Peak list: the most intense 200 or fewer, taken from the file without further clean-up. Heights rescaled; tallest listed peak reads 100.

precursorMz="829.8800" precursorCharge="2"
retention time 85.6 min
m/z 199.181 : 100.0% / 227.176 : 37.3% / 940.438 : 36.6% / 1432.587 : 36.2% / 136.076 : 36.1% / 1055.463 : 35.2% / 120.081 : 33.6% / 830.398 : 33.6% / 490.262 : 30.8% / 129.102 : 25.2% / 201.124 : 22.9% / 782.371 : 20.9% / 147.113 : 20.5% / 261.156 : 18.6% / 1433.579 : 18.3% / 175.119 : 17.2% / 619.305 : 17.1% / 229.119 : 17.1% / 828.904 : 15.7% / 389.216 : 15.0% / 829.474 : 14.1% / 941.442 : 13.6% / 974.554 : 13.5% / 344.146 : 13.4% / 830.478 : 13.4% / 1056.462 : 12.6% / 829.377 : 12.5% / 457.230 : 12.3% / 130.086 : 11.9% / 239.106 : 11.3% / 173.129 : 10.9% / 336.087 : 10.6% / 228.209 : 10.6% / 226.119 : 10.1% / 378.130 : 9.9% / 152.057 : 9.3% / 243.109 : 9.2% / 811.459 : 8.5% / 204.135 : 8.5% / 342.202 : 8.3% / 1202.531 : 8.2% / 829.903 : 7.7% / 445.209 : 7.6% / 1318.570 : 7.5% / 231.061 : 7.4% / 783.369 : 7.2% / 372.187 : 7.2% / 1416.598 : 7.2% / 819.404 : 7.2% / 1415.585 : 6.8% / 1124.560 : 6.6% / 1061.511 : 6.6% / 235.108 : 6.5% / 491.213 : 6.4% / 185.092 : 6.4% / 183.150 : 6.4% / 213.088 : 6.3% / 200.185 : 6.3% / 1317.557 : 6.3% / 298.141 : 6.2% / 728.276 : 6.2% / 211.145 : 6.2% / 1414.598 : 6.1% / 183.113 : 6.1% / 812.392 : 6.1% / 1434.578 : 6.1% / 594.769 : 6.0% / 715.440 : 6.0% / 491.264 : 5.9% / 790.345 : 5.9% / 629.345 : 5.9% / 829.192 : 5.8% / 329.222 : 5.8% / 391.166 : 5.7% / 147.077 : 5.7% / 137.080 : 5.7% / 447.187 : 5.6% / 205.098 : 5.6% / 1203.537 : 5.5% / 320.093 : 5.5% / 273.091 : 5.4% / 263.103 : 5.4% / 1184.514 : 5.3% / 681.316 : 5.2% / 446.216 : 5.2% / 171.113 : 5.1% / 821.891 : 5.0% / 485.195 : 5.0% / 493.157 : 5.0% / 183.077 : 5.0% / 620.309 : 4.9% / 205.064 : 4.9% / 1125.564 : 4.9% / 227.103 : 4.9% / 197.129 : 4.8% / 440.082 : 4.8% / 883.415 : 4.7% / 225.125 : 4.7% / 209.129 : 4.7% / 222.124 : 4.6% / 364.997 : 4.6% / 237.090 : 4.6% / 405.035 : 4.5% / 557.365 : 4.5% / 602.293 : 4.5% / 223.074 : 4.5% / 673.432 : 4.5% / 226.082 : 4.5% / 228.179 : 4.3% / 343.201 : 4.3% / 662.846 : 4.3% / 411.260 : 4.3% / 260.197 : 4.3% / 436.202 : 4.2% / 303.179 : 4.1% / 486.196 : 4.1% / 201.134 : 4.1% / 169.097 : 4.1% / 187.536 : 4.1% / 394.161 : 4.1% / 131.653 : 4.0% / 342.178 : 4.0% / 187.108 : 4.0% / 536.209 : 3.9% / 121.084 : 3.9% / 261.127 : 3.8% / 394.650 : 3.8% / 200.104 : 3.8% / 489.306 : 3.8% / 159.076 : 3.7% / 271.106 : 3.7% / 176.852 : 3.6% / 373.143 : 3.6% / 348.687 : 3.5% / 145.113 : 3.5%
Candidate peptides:
1. LLDDFDGTYETQGGK | confident, 99%
Bonds covered: 13 of 14
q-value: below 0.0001
Measured neutral mass: 1657.745 Da
Assigned peaks: 120.081 is Imm-F, 121.084 is Imm-F iso1, 129.102 is y1-18, 130.086 is y1-17, 136.076 is Imm-Y, 137.080 is Imm-Y iso1, 147.113 is y1, 159.076 is int. GT, 187.108 is y2-17, 199.181 is a2, 200.185 is a2 iso1, 201.124 is int. LD-28, 204.135 is y2, 227.176 is b2, 228.179 is b2 iso1, 229.119 is int. LD, 231.061 is int. DD, 235.108 is int. DF-28, 243.109 is int. QGG, 261.156 is y3, 263.103 is int. DF, 342.202 is b3, 344.146 is int. LDD, 372.187 is y4-17, 378.130 is int. DDF, 389.216 is y4, 394.161 is int. TYE, 457.230 is b4, 490.262 is y5, 491.213 is int. LDDF, 491.264 is y5 iso1, 493.157 is int. DDFD, 619.305 is y6, 620.309 is y6 iso1, 782.371 is y7, 783.369 is y7 iso1, 883.415 is y8, 940.438 is y9, 941.442 is y9 iso1, 1055.463 is y10, 1056.462 is y10 iso1, 1184.514 is y11-18, 1202.531 is y11, 1203.537 is y11 iso1, 1317.557 is y12, 1318.570 is y12 iso1, 1432.587 is y13, 1433.579 is y13 iso1, 1434.578 is y13 iso2

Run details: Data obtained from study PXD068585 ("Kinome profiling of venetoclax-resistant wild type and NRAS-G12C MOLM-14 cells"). Sample species: Homo sapiens. Cell lysates (1 mg protein) enriched on multiplexed kinase inhibitor beads, eluted, reduced/alkylated, trypsin digested, C18 desalted; 120-min C18 nanoLC gradient, Orbitrap DDA (HCD, 20 dependent scans). Conditions of this sample: strain: MOLM-14; material: cells; genotype: NRAS G12C; extract: multiplexed kinase inhibitor bead enrichment. Digestion: trypsin. Note that the data were acquired on Q Exactive HF with HCD fragmentation.